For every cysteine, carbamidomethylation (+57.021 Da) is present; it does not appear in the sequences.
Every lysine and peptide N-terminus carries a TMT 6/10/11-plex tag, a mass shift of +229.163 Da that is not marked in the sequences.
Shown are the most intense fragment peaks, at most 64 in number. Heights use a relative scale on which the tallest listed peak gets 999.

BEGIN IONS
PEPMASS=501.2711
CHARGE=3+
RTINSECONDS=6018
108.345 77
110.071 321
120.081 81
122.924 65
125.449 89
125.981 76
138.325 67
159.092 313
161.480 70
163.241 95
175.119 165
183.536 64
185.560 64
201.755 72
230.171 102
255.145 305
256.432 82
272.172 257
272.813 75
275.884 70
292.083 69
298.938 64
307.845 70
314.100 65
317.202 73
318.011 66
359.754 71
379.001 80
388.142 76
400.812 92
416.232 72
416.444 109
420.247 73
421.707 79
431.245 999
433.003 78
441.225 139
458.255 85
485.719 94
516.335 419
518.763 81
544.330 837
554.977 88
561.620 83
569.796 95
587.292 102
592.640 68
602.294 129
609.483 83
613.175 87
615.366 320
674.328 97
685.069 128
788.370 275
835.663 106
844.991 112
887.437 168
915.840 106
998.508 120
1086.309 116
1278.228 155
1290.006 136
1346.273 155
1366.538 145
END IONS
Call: SNLAVNSEWPR
ID confidence: 0.99
PTMs: only the fixed ones; Matched intensity: 51%; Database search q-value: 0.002; Order not shown by the fragments: none
What each peak is:
* 431.245 = b2
* 544.330 = b3
* 516.335 = a3
* 615.366 = b4
* 159.092 = imm. W
* 255.145 = y2-NH3
* 788.370 = y6
* 272.172 = y2
* 887.437 = y7
* 175.119 = y1
* 441.225 = y3-NH3
* 230.171 = tag ion
* 587.292 = y4
* 674.328 = y5
* 458.255 = y3
* 317.202 = b1

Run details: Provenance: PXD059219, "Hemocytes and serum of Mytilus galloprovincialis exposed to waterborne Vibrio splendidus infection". Derived from Mytilus galloprovincialis. Mediterranean mussels were challenged with waterborne Vibrio splendidus for 24 hours and hemolymph proteomes were compared with unchallenged controls. Hemocytes and serum were analysed separately, each as a TMT 10-plex of 5 control and 5 infected pools, fractionated into 8 high-pH fractions. Digestion: trypsin. Note that the instrument was LTQ Orbitrap Elite.